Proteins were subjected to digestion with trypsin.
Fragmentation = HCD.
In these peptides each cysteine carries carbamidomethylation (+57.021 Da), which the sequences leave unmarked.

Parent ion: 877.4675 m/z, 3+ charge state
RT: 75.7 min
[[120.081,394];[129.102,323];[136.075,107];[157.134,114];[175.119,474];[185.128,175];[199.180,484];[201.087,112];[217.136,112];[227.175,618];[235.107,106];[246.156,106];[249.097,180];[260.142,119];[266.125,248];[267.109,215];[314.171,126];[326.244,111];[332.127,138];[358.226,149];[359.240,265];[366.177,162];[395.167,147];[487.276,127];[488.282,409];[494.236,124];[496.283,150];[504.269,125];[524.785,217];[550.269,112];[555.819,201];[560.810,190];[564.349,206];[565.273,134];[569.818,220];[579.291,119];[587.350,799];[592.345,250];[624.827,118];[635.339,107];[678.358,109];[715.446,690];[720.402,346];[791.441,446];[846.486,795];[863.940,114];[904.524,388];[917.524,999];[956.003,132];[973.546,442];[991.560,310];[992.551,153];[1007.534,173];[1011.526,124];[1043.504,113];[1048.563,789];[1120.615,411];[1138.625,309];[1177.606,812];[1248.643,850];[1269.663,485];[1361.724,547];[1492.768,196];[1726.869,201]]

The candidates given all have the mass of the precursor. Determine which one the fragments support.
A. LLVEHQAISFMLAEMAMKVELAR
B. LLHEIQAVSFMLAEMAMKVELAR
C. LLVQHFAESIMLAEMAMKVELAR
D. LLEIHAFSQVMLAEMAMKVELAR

LLVEHQAISFMLAEMAMKVELAR, option A. Match counts for b and y ions: 31 for A, 26 for B, 22 for C and 21 for D.

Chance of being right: 99%
Identified fragments: y1 (175.119), y2 (246.156), y3 (359.240), y4 (488.282), y5 (587.350), y6 (715.446), y6++ (358.226), y7 (846.486), y8 (917.524), y9 (1048.563), y9++ (524.785), y10 (1177.606), y11 (1248.643), y11++ (624.827), y12 (1361.724), y13 (1492.768), y15 (1726.869), y15++ (863.940), y17++ (956.003), b2 (227.175), b3 (326.244), b5 (592.345), b6 (720.402), b7 (791.441), b8 (904.524), b9 (991.560), b9++ (496.283), b10 (1138.625), b10++ (569.818), b11 (1269.663), b11++ (635.339), b9-H2O (973.546), b9-H2O++ (487.276), b10-H2O (1120.615), b10-H2O++ (560.810), a2 (199.180), a5 (564.349), internal-AI-CO (157.134), internal-AI (185.128), internal-AE (201.087), internal-SF (235.107), internal-EH-H2O (249.097), internal-MK (260.142), internal-HQ (266.125), internal-EH (267.109), internal-LAE (314.171), internal-AEM (332.127), internal-VEH (366.177), internal-EHQ (395.167), internal-VEHQ (494.236), F immonium (120.081)